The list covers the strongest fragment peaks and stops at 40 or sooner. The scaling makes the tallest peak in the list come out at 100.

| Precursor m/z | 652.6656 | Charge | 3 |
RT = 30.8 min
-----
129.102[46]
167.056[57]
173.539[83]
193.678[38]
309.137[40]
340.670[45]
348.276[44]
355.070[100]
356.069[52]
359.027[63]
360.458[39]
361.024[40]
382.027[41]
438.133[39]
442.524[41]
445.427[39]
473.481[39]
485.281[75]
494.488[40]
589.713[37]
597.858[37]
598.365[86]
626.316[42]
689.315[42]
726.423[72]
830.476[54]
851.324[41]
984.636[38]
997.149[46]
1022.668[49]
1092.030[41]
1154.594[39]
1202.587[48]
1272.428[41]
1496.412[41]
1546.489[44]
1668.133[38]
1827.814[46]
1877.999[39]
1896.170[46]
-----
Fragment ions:
- 129.102: y1-H2O+
- 485.281: b4+
- 598.365: b5+
- 626.316: y6+
- 726.423: b6+
- 1202.587: b10+
Proposed sequence: RTQVIQMESEKGSTFSK
How sure: 90%
Close rivals: -
Modified residues: none
Calculated monoisotopic mass: 1954.9782 Da
Error: -1.7 ppm
Matched intensity: 19%
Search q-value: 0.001
Precursor neutral mass: 1954.975 Da
Stretches of unproven order: R1-V4, M7-E10, G12-K17

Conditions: Protease for the digest: trypsin. Mass spectrometer used: Orbitrap Fusion.